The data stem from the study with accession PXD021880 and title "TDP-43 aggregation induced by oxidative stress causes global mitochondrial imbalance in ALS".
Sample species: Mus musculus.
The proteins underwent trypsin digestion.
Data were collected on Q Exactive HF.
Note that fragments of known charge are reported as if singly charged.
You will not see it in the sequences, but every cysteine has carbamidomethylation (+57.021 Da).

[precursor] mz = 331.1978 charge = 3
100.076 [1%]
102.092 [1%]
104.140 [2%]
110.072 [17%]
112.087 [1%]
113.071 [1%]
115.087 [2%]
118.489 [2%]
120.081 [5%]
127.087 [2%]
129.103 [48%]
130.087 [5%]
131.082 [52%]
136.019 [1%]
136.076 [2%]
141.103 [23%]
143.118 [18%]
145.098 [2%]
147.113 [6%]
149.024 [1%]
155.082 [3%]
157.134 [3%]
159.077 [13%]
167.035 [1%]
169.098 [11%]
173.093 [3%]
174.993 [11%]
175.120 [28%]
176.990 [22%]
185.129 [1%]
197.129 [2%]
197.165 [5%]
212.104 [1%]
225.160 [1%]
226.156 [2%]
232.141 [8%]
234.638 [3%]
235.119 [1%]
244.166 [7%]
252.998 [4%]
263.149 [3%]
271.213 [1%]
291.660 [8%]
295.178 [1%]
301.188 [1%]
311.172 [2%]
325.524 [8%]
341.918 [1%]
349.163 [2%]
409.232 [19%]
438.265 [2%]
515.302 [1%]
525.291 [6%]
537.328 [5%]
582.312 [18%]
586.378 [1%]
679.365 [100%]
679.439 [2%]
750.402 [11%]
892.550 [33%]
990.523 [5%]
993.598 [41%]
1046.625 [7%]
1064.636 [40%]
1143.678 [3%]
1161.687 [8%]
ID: KLAPGGHVGR, confident, 99%
Elemental formula: C43H74N16O11 | Calculated monoisotopic mass: 990.5723 Da | Precursor mass error: -0.7 ppm | Matched intensity: 33% | Bonds covered: 7 of 9 | Observed mass: 990.572 Da | Termini: one end was not made by the enzyme
Ions assigned: immonium H = 110.072, immonium R-NH3 = 112.087, y1 = 175.120, b4-NH3^2 = 197.129, internal PGG = 212.104, b2-NH3 = 225.160, y2 = 232.141, y4^2 = 234.638, y5^2 = 263.149, y6^2 = 291.660, p-NH3^3 = 325.524, internal PGGH = 349.163, y5 = 525.291, y6 = 582.312, y7 = 679.365, y8 = 750.402